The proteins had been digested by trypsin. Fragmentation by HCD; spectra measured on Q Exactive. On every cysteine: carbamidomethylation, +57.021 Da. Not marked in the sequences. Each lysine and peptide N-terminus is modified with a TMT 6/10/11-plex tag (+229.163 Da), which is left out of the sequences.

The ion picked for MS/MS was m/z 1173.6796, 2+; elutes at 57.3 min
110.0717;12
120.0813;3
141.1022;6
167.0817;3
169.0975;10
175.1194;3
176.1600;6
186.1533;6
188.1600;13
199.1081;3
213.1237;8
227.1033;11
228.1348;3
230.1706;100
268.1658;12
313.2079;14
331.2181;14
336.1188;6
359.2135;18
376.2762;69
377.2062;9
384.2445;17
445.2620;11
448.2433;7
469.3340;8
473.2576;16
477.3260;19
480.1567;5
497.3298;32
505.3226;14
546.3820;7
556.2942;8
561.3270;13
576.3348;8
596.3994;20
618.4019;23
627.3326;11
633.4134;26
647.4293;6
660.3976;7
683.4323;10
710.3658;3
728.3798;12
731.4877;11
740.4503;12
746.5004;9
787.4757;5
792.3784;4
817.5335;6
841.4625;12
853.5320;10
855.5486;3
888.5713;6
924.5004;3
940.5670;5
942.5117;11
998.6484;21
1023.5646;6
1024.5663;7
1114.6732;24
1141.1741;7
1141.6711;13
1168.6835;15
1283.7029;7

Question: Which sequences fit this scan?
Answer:
* M(ox)ALVSGISLDPEAAIGVTK (99%)

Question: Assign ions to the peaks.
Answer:
* 230.1706 = intact tag
* 376.2762 = y1
* 377.2062 = b1
* 384.2445 = b2-CH4SO
* 448.2433 = b2
* 477.3260 = y2
* 497.3298 = b3-CH4SO
* 561.3270 = b3
* 596.3994 = b4-CH4SO
* 633.4134 = y4
* 660.3976 = b4
* 683.4323 = b5-CH4SO
* 740.4503 = b6-CH4SO
* 746.5004 = y5
* 817.5335 = y6
* 853.5320 = b7-CH4SO
* 888.5713 = y7
* 940.5670 = b8-CH4SO
* 1114.6732 = y9
* 1141.6711 = prec-CH4SO++
* 1168.6835 = b10-CH4SO